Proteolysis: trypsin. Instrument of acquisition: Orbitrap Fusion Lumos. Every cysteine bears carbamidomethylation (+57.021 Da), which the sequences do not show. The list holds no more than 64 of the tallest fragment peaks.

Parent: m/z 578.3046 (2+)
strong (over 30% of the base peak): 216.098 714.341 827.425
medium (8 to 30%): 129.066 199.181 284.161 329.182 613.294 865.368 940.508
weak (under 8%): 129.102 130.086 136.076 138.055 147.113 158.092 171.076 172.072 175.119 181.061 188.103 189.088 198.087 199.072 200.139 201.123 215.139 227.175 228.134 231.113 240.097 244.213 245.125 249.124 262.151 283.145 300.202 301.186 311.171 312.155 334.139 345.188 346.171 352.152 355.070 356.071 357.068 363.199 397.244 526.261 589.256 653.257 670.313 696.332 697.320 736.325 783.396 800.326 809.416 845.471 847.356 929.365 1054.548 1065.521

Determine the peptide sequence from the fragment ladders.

Precursor: m/z 578.3046; charge: 2+; neutral mass: 1154.595 Da.

Start at 19.018 (water plus a proton) and follow the y series from the C-terminus:
y1 175.119: +156.101 = R
y2 262.151: +87.032 = S
y3 363.199: +101.048 = T
y4 526.261: +163.062 = Y
y5 613.294: +87.033 = S
y6 714.341: +101.047 = T
y7 827.425: +113.084 = L/I
y8 940.508: +113.083 = L/I
y9 1054.548: +114.040 = N
How far from the last y ion to MH+? 101.05 = T

With a proton (1.007) as the starting point, the b ladder from the N-terminus reads:
b2 216.098: +215.091 = a gap that may be N + T, or Q + S (this step gives no order)
b3 329.182: +113.084 = L/I

Calculated mass 1154.593 Da; matched peptide TNIITSYTSR. The ladders do not distinguish L from I.

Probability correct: 99%
Annotation:
y1 +R 175.119
y2 +S 262.151
y3 +T 363.199
y4 +Y 526.261
y5 +S 613.294
y6 +T 714.341
y7 +I 827.425
y8 +I 940.508
y9 +N 1054.548
b2 +TN 216.098
b3 +I 329.182
y1-NH3 158.092
y2-NH3 245.125
y3-H2O 345.188
y3-NH3 346.171
y6-H2O 696.332
y6-NH3 697.320
y7-H2O 809.416
b2-H2O 198.087
b2-NH3 199.072
b3-H2O 311.171
b3-NH3 312.155
a2 188.103
a3 301.186
internal-TS-H2O 171.076
internal-TS 189.088
internal-II-CO 199.181
internal-NI-CO 200.139
internal-IT 215.139
internal-II 227.175
internal-NI 228.134
internal-TSY-H2O 334.139
internal-TSY 352.152
immonium Y 136.076